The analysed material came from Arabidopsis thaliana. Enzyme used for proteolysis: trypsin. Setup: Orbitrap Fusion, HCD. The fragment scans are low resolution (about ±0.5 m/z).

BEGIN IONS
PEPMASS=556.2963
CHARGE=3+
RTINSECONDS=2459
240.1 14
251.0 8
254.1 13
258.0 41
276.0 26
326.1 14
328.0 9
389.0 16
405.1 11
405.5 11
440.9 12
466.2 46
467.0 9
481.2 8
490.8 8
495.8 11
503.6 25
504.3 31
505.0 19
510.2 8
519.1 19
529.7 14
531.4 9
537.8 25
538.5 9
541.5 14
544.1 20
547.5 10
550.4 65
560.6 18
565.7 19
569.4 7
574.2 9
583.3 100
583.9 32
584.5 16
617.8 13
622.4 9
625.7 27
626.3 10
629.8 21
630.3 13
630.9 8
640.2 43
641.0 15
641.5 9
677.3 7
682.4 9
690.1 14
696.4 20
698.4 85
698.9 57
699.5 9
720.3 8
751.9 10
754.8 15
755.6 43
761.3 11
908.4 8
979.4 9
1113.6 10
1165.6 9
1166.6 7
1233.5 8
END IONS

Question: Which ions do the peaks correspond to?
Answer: 254.1 is b3-18, 276.0 is y2, 389.0 is y3, 405.1 is b7^2, 466.2 is y11^3, 503.6 is y12^3, 519.1 is b9^2, 550.4 is precursor-18^3, 565.7 is y9^2, 574.2 is b10-18^2, 583.3 is b10^2, 629.8 is y10^2, 640.2 is b11^2, 677.3 is b6-17, 696.4 is b12^2, 698.4 is y11^2, 751.9 is b13-18^2, 754.8 is y12^2, 908.4 is b8, 1165.6 is b10, 1166.6 is b10+i

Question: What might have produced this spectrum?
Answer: GTLHERDVQELIEK (0.99)